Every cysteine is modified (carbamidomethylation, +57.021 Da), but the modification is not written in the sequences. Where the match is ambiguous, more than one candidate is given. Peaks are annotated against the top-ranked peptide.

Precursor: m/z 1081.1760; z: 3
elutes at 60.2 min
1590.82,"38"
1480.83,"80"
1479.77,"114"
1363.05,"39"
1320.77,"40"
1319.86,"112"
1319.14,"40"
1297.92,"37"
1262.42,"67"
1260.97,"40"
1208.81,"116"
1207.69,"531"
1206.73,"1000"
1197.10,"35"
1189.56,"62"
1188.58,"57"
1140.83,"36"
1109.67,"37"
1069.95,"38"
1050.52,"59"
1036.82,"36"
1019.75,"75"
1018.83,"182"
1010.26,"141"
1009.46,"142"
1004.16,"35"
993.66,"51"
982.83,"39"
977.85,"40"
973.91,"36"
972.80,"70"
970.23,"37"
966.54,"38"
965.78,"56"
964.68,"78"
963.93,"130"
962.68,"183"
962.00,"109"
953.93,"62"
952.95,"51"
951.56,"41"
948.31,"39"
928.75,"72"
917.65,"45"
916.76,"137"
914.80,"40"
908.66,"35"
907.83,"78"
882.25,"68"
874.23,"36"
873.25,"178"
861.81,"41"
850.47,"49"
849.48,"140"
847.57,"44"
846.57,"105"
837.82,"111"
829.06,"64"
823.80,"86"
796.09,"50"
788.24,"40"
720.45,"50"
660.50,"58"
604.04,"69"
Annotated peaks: 720.45 = y6, 849.48 = y7, 962.68 = y8, 1109.67 = y9, 1206.73 = y10, 1319.86 = y11, 1479.77 = y12, 1590.82 = b15, 796.09 = b15^2, 846.57 = b16^2, 882.25 = b17^2, 962.00 = b18^2, 1018.83 = b19^2, 1140.83 = b21^2, 837.82 = b16-H2O^2, 873.25 = b17-H2O^2, 850.47 = y7 13C, 1207.69 = y10 13C, 1320.77 = y11 13C, 1480.83 = y12 13C
Peptide matches:
* VDYMDVSPKQVVSAATACIPFLENDDSNR 0.90
Modifications: only the fixed ones | Theoretical neutral mass: 3240.5067 Da | Explained intensity: 55% | Source protein: DNA-directed RNA polymerase subunit beta (rpoB, P37870) | Position in protein: 608-636 | Species: Bacillus subtilis | Measured neutral mass: 3240.506 Da | Stretches of unproven order: V1-A15, N24-R29

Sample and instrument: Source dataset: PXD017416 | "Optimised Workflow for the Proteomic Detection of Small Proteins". Organism of origin: Bacillus subtilis subsp. subtilis str. 168. Recorded for this sample: strain: 168 trp+; material: cells (intracellular proteins); extract: Arg-C digest; method: LTQ Orbitrap Elite, CID. The fragmentation method was CID. Fragment tolerance: 0.5 m/z.